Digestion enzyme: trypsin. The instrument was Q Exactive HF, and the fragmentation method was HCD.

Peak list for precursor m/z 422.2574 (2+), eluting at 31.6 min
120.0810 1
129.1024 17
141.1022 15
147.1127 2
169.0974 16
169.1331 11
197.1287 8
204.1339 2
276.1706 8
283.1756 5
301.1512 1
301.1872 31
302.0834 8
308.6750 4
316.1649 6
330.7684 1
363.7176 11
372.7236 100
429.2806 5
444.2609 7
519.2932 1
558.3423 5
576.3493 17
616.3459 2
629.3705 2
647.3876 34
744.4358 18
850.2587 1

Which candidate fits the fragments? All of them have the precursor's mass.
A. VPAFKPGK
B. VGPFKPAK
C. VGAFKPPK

Answer: A

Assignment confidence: very high, 99%
Fragment ions: 120.08 is immonium F | 129.10 is y1-H2O | 141.10 is internal-PA-CO | 147.11 is y1 | 169.10 is internal-PA | 169.13 is a2 | 197.13 is b2 | 204.13 is y2 | 276.17 is internal-FK | 283.18 is y3-H2O | 301.19 is y3 | 316.16 is internal-PAF | 372.72 is y7 2+ | 429.28 is y4 | 444.26 is internal-PAFK | 576.35 is y5 | 647.39 is y6 | 744.44 is y7